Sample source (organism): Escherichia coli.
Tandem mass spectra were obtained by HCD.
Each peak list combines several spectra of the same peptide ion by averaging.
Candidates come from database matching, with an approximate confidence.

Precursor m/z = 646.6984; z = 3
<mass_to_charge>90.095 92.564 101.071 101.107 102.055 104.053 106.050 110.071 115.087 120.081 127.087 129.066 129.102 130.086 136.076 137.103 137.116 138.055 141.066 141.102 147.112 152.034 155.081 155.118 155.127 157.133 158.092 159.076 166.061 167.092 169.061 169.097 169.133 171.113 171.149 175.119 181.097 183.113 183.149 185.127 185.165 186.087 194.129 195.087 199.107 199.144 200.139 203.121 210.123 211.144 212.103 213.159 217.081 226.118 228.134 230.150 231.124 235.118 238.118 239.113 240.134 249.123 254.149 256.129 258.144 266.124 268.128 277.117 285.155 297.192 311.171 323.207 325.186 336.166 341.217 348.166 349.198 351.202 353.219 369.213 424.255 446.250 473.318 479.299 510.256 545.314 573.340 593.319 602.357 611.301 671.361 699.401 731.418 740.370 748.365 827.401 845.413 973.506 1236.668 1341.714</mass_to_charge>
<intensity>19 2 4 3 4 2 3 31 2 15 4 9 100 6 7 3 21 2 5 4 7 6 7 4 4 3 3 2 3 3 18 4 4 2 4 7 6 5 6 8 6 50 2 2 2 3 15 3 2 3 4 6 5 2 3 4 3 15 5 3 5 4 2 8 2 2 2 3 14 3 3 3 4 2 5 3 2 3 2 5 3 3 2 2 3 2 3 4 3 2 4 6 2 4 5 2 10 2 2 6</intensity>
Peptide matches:
- GQVLAKPGTIKPHTKFES 99%
Mods: none
Elemental formula: C88H144N24O25
Share of listed intensity explained: 35%
Fragment assignments: 186.087: b2, 110.071: imm(H), 169.061: b2-NH3, 120.081: imm(F), 285.155: b3, 845.413: y7, 256.129: int. PGT, 1341.714: y12, 369.213: int. PGTI, 748.365: y6, 341.217: int. QVL, 217.081: y2-H2O, 238.118: int. PGT-H2O, 101.071: imm(Q), 102.055: imm(E), 740.370: int. PHTKFE, 671.361: y12^2+, 297.192: int. AKP, 510.256: y4, 101.107: imm(K), 158.092: a2, 106.050: y1, 611.301: y5, 827.401: y7-H2O, 336.166: int. PHT, 268.128: b3-NH3, 973.506: y8